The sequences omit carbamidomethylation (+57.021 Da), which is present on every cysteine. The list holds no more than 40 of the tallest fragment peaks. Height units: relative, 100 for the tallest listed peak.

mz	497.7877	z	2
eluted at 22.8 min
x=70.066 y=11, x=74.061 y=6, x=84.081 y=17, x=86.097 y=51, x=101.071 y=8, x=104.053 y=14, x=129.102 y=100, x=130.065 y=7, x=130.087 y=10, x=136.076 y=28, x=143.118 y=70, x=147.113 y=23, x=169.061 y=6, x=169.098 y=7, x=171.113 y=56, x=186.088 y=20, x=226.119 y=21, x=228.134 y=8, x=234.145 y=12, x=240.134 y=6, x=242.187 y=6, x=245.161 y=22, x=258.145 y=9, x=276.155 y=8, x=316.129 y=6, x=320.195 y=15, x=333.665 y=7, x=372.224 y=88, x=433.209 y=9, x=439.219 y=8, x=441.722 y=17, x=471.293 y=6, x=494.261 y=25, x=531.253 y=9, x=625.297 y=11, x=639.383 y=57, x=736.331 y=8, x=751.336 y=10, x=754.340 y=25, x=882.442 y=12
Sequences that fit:
1. GLGQPAVPQK (0.99)
PTMs: none | Formula: C44H75N13O13 | Calculated monoisotopic mass: 993.5607 Da | Intensity explained: 69% | Cleavages seen: 6 of 9 | From protein: Putative citrate synthase 2 (FRAAL0109, Q0RUF1) | Protein's organism: Frankia alni
Fragment matches:
x=70.066 y=11 = P immonium, x=74.061 y=6 = ?, x=84.081 y=17 = K-NH3 immonium, x=86.097 y=51 = L/I immonium, x=101.071 y=8 = Q immonium, x=104.053 y=14 = ?, x=129.102 y=100 = y1-H2O, x=130.065 y=7 = ?, x=130.087 y=10 = y1-NH3, x=136.076 y=28 = ?, x=143.118 y=70 = a2, x=147.113 y=23 = y1, x=169.061 y=6 = ?, x=169.098 y=7 = internal-PA, x=171.113 y=56 = b2, x=186.088 y=20 = internal-GQ, x=226.119 y=21 = internal-QP, x=228.134 y=8 = b3, x=234.145 y=12 = ?, x=240.134 y=6 = ?, x=242.187 y=6 = ?, x=245.161 y=22 = ?, x=258.145 y=9 = y2-NH3, x=276.155 y=8 = ?, x=316.129 y=6 = ?, x=320.195 y=15 = y6²⁺, x=333.665 y=7 = ?, x=372.224 y=88 = y3, x=433.209 y=9 = ?, x=439.219 y=8 = ?, x=441.722 y=17 = ?, x=471.293 y=6 = y4, x=494.261 y=25 = ?, x=531.253 y=9 = ?, x=625.297 y=11 = ?, x=639.383 y=57 = y6, x=736.331 y=8 = ?, x=751.336 y=10 = ?, x=754.340 y=25 = ?, x=882.442 y=12 = ?
Likely interfering peptide: IKEWYEK, 2+, precursor 498.26. Ions: b2 242.187, y2 276.155, y3 439.219, y4 625.297, y5 754.340, y6 882.442

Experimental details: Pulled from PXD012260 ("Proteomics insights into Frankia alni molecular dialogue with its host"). Sample source (organism): Frankia alni ACN14a. The sample: strain: ACN14a. Proteins were cut into peptides with trypsin. Instrument used: Q Exactive.